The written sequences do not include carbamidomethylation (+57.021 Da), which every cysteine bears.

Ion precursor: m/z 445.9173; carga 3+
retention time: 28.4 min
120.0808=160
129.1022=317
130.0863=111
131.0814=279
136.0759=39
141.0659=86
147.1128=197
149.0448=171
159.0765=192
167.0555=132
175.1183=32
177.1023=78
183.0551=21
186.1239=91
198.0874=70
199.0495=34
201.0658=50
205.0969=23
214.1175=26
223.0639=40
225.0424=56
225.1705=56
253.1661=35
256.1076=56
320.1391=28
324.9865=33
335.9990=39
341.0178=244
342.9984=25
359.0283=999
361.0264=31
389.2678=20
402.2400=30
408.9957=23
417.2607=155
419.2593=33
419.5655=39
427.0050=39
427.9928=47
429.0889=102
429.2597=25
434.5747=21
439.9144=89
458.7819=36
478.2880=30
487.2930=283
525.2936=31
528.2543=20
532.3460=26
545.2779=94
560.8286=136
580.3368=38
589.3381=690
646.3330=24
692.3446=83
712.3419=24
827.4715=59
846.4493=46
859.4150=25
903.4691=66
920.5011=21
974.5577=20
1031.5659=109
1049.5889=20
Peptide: GTGFGIRDLSGKK (confidence 99%)
Elemental formula: C58H98N18O18
Monoisotopic mass: 1334.7306 Da
Matched intensity: 45%
Neutral mass: 1334.730 Da
Peak assignments:
y1+	147.1128
y4+	419.2593
y5+	532.3460
y7++	402.2400
y8++	458.7819
y9++	487.2930
y10++	560.8286
y11++	589.3381
b2+	159.0765
y1-H2O+	129.1022
y1-NH3+	130.0863
y9-H2O++	478.2880
y11-H2O++	580.3368
b2-H2O+	141.0659
b3-H2O+	198.0874
a2+	131.0814
precursor-H2O+++	439.9144
imm. F	120.0808

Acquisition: Source species: Dicentrarchus labrax. Sample conditions: material: blood serum. Digestion enzyme: trypsin. Instrument = Orbitrap Exploris 480.